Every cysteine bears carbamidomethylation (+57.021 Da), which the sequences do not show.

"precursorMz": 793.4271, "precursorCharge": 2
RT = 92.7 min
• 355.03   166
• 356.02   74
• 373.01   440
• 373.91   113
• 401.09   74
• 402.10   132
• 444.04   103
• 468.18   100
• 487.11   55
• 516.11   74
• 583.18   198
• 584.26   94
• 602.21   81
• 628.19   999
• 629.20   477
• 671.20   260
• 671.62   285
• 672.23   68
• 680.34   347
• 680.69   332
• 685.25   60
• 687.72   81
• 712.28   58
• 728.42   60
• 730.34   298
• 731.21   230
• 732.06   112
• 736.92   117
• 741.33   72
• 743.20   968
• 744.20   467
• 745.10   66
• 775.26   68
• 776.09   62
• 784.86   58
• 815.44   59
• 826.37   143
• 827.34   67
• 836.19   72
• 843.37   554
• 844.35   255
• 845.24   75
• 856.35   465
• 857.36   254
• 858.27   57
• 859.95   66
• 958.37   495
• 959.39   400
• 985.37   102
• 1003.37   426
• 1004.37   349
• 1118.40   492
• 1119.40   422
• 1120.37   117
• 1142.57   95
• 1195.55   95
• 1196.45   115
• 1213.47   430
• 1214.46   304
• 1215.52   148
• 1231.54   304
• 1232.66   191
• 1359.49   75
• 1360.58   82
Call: ILQLDFLDPSAPEK, probability 99%
Molecular formula: C73H116N16O23
Precursor error: -0.2 ppm
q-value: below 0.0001
Precursor neutral mass: 1584.840 Da
Residues the ladder does not order: P9-S10, P12-K14
Peaks accounted for:
• 355.03   166 "b3 or y3-H2O"
• 356.02   74 "?"
• 373.01   440 "y3"
• 373.91   113 "y3 13C"
• 401.09   74 "?"
• 402.10   132 "?"
• 444.04   103 "y4"
• 468.18   100 "b4"
• 487.11   55 "?"
• 516.11   74 "?"
• 583.18   198 "b5"
• 584.26   94 "b5 13C"
• 602.21   81 "?"
• 628.19   999 "y6"
• 629.20   477 "y6 13C"
• 671.20   260 "y12-H2O++"
• 671.62   285 "?"
• 672.23   68 "?"
• 680.34   347 "y12++"
• 680.69   332 "?"
• 685.25   60 "?"
• 687.72   81 "?"
• 712.28   58 "b6-H2O"
• 728.42   60 "?"
• 730.34   298 "b6"
• 731.21   230 "?"
• 732.06   112 "?"
• 736.92   117 "y13++"
• 741.33   72 "?"
• 743.20   968 "y7"
• 744.20   467 "y7 13C"
• 745.10   66 "?"
• 775.26   68 "?"
• 776.09   62 "?"
• 784.86   58 "?"
• 815.44   59 "a7"
• 826.37   143 "b7-NH3"
• 827.34   67 "b7-NH3 13C"
• 836.19   72 "?"
• 843.37   554 "b7"
• 844.35   255 "b7 13C"
• 845.24   75 "?"
• 856.35   465 "y8"
• 857.36   254 "y8 13C"
• 858.27   57 "?"
• 859.95   66 "?"
• 958.37   495 "b8"
• 959.39   400 "?"
• 985.37   102 "y9-H2O"
• 1003.37   426 "y9"
• 1004.37   349 "?"
• 1118.40   492 "y10"
• 1119.40   422 "y10 13C"
• 1120.37   117 "?"
• 1142.57   95 "b10"
• 1195.55   95 "b11-H2O"
• 1196.45   115 "b11-NH3"
• 1213.47   430 "b11"
• 1214.46   304 "b11 13C"
• 1215.52   148 "?"
• 1231.54   304 "y11"
• 1232.66   191 "y11 13C"
• 1359.49   75 "y12"
• 1360.58   82 "?"

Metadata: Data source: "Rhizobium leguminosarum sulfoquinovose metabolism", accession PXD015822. Sample source (organism): Rhizobium cf. leguminosarum. Recorded for this sample: material: whole cell lysate; treatment: sulfoquinovose. The proteins were cleaved with trypsin. MS/MS on LTQ Orbitrap Elite, fragmentation by CID. Fragment tolerance: 0.5 m/z.